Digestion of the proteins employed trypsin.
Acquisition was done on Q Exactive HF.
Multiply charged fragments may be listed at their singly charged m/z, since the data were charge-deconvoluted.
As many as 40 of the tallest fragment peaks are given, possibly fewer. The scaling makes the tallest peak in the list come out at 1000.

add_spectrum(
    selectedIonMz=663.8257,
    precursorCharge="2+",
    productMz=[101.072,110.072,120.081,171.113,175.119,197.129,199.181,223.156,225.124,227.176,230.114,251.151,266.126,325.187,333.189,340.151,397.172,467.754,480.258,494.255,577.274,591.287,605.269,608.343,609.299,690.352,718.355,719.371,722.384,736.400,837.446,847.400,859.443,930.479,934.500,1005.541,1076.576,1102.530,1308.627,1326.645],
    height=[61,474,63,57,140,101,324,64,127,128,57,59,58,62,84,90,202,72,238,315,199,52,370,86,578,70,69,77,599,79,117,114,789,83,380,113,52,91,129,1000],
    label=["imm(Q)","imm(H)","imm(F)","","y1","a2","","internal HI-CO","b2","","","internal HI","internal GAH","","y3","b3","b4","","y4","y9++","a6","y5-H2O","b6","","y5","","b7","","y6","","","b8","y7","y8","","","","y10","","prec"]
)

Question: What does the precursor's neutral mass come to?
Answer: 1325.637 Da. Working: subtract the proton mass 1.00728 from the m/z, then multiply by 2.

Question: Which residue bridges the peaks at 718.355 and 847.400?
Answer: The difference is 129.045, which corresponds to glutamate (E), residue mass 129.043.

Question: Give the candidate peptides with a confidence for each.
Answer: [-17.0265]-QLDGAHIEFASR (confidence 0.99)

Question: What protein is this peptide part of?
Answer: Phospho-2-dehydro-3-deoxyheptonate aldolase (aroH2, A0ABY3Z8L0), residues 273 to 284.

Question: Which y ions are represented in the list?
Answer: y1, y3, y4, y5, y6, y7, y8, y9 and y10.